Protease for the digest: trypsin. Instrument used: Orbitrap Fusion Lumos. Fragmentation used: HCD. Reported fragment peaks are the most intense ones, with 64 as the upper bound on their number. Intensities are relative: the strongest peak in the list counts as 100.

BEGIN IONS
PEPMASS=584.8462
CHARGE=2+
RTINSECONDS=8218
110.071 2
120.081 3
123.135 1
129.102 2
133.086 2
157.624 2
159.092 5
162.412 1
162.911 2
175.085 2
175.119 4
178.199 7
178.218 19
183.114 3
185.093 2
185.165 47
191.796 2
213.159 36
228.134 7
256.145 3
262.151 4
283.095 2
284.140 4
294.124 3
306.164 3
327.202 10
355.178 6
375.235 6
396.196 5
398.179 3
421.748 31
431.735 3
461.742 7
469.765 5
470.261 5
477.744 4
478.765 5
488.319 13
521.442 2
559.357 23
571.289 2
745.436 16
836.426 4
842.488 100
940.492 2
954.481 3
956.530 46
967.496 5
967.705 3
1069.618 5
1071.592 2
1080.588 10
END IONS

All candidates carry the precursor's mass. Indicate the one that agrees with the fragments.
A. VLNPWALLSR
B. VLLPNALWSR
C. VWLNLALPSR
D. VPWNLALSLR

Answer: A

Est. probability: 99%
Interpreted peaks:
mz,ion
842.49,y7
185.17,a2
956.53,y8
213.16,b2
421.75,y7^2+
559.36,y5
745.44,y6
488.32,y4
327.20,b3
228.13,int LN
355.18,int PWA
375.24,y3
478.77,y8^2+
470.26,y8-NH3^2+
1069.62,y9
159.09,immonium W
469.77,y8-H2O^2+
262.15,y2
284.14,int PW
175.12,y1
256.15,int PW-CO